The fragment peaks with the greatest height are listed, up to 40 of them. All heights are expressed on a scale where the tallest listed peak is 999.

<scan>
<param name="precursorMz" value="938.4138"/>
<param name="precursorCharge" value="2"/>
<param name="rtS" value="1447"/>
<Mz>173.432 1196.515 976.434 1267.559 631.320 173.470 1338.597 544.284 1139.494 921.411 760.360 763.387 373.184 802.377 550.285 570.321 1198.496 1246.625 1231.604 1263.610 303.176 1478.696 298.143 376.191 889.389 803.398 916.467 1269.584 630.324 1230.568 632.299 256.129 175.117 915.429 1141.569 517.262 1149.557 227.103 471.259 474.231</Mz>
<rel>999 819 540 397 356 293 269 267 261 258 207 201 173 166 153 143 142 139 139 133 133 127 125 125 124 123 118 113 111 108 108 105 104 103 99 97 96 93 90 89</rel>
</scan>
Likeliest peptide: YGIGM(ox)AAGYSEESPAGSGR (near certain)
Mods: oxidation on M5
Calculated monoisotopic mass: 1874.8105 Da
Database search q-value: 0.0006
Stretches of unproven order: Y1-M5, P14-A15, G16-G18
Identified fragments:
175.117: y1
256.129: internal SPA
373.184: b4-H2O
376.191: y4
474.231: b5-CH4SO
544.284: y6
631.320: y7
760.360: y8
889.389: y9
976.434: y10
1139.494: y11
1196.515: y12
1267.559: y13
1338.597: y14

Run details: This one is from Fusobacterium nucleatum subsp. nucleatum ATCC 23726. The study maps the RNA landscape of Fusobacterium nucleatum and tests the regulatory sRNA FoxI by proteomics. Total protein or outer membrane fractions were analysed from bacteria carrying an empty vector, a FoxI overexpression plasmid, or a plasmid expressing the mutant FoxI-3C, with a gel region of interest analysed. Recorded for this sample: strain: ATCC 23726. Peptides were produced with trypsin as the protease. Instrument used: Orbitrap Fusion. Fragmentation used: HCD.